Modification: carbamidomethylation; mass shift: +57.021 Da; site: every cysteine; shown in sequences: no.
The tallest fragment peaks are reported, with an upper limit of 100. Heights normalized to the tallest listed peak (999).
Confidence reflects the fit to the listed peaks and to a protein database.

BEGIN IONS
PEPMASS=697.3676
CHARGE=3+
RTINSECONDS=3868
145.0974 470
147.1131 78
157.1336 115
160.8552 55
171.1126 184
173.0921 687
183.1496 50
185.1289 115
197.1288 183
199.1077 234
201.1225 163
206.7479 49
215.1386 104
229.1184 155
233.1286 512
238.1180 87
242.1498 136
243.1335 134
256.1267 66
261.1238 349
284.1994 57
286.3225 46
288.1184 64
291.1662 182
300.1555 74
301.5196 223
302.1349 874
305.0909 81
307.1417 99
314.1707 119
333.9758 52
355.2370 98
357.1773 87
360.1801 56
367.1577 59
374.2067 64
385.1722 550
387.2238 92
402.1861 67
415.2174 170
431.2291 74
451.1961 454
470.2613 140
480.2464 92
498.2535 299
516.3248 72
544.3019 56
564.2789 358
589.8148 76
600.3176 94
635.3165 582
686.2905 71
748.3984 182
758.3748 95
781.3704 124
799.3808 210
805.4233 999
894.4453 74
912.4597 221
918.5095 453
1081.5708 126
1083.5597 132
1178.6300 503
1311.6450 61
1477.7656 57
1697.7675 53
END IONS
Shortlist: {"TAEIPTGELPYIGIALCGSK": "high"}
Modifications: only the fixed ones; Chemical formula: C93H152N22O30S; Precursor mass error: +2.1 ppm; Bonds covered: 15 of 19; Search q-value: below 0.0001
Fragment annotation: y8 805.4233; b3 302.1349; b2 173.0921; y6 635.3165; PTGE internal 385.1722; PY-CO internal 233.1286; y11 1178.6300; a2 145.0974; y4 451.1961; y9 918.5095; y5 564.2789; PY internal 261.1238; PTGEL internal 498.2535; PT internal 199.1077; b9 912.4597; b8 799.3808; IG internal 171.1126; y3 291.1662; y7 748.3984; b4 415.2174; GIA internal 242.1498; EI internal 243.1335; y10 1081.5708; b8-H2O 781.3704; AEI internal 314.1707; IA-CO internal 157.1336; IA internal 185.1289; EI-CO internal 215.1386; a4 387.2238; PTG-H2O internal 238.1180; CGS internal 305.0909; y1 147.1131; y11++ 589.8148; GEL internal 300.1555; PYIG internal 431.2291; b9-H2O 894.4453; PTG internal 256.1267; TGE internal 288.1184; LPY internal 374.2067; y14 1477.7656

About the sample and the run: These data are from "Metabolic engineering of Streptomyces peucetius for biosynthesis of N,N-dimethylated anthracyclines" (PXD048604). The sample material stems from Streptomyces peucetius subsp. caesius. The peptides result from digestion with trypsin. The peptide ions were fragmented by HCD; the mass spectrometer was Q Exactive HF.